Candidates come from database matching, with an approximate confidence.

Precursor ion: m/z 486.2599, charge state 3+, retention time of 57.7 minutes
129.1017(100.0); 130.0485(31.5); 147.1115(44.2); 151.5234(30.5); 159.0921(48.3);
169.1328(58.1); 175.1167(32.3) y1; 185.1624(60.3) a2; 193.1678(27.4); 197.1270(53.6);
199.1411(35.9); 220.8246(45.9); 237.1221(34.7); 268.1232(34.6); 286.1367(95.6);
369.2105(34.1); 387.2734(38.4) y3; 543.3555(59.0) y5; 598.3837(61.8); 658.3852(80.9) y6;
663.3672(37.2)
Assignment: VIDENEVDGVIVR (90%)
Elemental formula: C62H105N17O23
Calculated mass: 1455.7569 Da
Protein match: Lysozyme (lytC, A0A0H2XFA2)
Organism: Streptococcus pneumoniae

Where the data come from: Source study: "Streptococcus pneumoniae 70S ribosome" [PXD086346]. Sample species: Streptococcus pneumoniae TIGR4. Recorded for this sample: strain: TIGR4; material: purified 70S ribosome; genotype: wild type; extract: in-gel trypsin digest, three gel slices. Proteolysis: trypsin. Measured on Q Exactive HF.